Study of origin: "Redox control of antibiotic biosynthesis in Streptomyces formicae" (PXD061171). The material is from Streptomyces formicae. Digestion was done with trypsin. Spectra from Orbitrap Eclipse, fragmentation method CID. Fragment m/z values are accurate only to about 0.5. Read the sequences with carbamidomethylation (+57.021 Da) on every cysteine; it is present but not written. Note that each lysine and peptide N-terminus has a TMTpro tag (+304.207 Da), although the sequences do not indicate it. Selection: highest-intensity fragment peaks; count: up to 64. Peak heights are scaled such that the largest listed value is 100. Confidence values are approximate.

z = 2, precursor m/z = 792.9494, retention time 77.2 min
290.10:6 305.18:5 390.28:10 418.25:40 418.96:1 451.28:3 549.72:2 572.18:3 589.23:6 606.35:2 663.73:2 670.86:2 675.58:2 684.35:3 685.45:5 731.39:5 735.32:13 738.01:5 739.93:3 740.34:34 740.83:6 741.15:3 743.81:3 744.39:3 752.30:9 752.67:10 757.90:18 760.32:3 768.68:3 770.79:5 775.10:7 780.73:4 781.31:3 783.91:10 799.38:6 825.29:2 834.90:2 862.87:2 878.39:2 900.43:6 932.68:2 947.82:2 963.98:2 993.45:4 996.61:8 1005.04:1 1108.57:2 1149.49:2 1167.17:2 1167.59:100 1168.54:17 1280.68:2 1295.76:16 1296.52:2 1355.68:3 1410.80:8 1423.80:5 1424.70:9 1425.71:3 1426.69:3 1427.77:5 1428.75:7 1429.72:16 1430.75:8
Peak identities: 290.10 is y2 +DR | 589.23 is y5 +PSD | 799.38 is y7 +PL | 900.43 is y8 +T | 1167.59 is y11 +PGL | 418.25 is b1 +L | 685.45 is b4 +PGL | 996.61 is b7 +TPL | 1295.76 is b10 +PSD | 1410.80 is b11 +D | 572.18 is y5-NH3 | 684.35 is y6-H2O | 781.31 is y7-H2O | 390.28 is a1 | 783.91 is precursor-H2O++ | 1168.54 is y11 M+1
Peptide call: LPGLTPLPSDDR 99%
Monoisotopic mass: 1583.8844 Da
Share of listed intensity explained: 51%
Backbone bonds with an ion: 6 of 11
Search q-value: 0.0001
Species: Streptomyces formicae
Order taken from the database: P2-L4, P6-L7, P8-D10